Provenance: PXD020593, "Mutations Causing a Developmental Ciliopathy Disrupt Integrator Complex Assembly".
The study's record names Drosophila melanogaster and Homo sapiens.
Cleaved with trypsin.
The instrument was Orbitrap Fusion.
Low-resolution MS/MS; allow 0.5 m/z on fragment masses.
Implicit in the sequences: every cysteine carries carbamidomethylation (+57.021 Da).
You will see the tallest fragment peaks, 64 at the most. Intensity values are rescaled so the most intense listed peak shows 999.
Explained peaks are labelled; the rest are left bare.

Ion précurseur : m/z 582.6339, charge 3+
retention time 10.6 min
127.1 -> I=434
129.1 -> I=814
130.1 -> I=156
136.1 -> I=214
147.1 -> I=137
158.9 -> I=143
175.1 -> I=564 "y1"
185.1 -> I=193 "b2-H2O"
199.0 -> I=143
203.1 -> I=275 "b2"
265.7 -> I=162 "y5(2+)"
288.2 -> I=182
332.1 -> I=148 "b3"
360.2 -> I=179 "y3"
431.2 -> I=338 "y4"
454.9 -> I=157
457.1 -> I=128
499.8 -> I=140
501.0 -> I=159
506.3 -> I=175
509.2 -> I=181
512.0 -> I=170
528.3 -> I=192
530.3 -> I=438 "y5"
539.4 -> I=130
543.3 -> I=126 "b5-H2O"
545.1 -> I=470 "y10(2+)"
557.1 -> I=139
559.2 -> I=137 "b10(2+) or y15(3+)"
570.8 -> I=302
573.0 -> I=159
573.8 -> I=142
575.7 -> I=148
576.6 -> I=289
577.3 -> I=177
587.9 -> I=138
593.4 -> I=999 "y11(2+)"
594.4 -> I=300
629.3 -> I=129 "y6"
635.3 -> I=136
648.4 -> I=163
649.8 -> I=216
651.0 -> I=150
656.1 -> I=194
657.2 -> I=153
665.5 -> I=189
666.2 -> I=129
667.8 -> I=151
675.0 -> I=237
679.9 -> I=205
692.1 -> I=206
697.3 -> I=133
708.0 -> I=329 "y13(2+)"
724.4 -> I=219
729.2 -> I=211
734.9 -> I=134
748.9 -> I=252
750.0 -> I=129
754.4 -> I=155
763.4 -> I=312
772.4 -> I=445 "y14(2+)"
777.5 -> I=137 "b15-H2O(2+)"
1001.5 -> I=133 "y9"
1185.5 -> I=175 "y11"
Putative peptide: AMETQPSKEDVVAGKR (99%)
Elemental formula: C72H124N22O26S
Calculated monoisotopic mass: 1744.8778 Da
Precursor mass error: +1.2 ppm
Explained intensity: 37%
Cleavages seen: 10 of 15
From protein: Zinc finger protein 593 homolog (CG3224, Q9W3Y0)
Residues: 116-131
Neutral mass: 1744.880 Da
Residues the ladder does not order: A1-M2, T4-Q5, K8-D10, G14-K15